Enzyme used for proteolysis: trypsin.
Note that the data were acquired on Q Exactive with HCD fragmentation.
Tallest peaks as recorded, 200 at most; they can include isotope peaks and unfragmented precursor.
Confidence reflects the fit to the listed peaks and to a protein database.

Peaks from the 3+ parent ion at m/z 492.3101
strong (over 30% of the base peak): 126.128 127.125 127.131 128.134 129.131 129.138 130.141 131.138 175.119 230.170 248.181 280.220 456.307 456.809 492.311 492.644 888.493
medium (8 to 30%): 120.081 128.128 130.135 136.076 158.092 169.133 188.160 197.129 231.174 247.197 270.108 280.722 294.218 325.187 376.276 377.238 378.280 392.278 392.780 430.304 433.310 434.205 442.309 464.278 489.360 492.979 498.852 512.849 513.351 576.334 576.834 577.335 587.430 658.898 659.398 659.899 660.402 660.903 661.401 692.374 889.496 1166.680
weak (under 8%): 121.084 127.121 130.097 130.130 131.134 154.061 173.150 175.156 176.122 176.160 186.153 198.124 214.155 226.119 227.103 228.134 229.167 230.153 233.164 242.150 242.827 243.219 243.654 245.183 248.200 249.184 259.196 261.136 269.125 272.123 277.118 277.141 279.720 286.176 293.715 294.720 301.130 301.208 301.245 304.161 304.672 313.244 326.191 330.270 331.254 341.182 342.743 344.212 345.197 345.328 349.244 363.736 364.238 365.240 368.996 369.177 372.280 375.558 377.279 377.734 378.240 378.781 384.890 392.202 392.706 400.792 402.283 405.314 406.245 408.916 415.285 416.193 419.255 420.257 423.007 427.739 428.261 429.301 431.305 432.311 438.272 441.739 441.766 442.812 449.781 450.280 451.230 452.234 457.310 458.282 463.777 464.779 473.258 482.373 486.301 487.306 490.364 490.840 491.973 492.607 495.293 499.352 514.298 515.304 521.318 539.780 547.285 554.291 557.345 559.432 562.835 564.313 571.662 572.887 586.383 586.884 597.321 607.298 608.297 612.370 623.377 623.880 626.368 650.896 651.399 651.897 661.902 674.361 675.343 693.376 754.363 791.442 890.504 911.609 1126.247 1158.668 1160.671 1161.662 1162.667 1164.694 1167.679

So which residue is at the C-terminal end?
R, that is, arginine.

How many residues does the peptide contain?
Length: 8 residues.

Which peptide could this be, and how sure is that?
(+229.16)-K(+229.16)PVQIFER
Confidence: 99%

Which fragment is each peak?
cleaved tag	230.17
b4++	456.31
precursor+++ isotope	492.64
reporter ion	129.14
precursor+++	492.31
reporter ion	126.13
y1	175.12
y7	888.49
reporter ion	131.14
reporter ion	128.13
reporter ion	127.13
reporter ion	130.14
reporter ion	129.13
b4++ isotope	456.81
reporter ion	127.13
y7 isotope	889.50
reporter ion	130.14
int. PVQ	325.19
reporter ion	128.13
b3++	392.28
imm(F)	120.08
b1++	294.22
b5++	512.85
precursor+++ 2nd isotope	492.98
b5++ isotope	513.35
cleaved tag isotope	231.17
b1	587.43
y3-NH3	434.21
b3++ isotope	392.78
y1-NH3	158.09
y5	692.37
b6++ isotope	586.88
y3++	226.12
y3	451.23
y6	791.44
y5 isotope	693.38
b2++	342.74
precursor-H2O+++	486.30
b6++	586.38
b4++ 2nd isotope	457.31
y4	564.31
b1++ isotope	294.72
int. PVQ isotope	326.19
y7 2nd isotope	890.50
a1	559.43
int. PVQI	438.27
reporter ion	131.13
b4	911.61
y5-NH3	675.34
reporter ion	127.12
y4-NH3	547.29
y5-H2O	674.36
y3 isotope	452.23
y2	304.16
y1 isotope	176.12
imm(F) isotope	121.08
reporter ion	130.13

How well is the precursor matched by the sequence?
The calculated value is m/z 492.3097, and the resulting error is +0.8 ppm.

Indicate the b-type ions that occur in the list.
b1, b2, b3, b4, b5 and b6.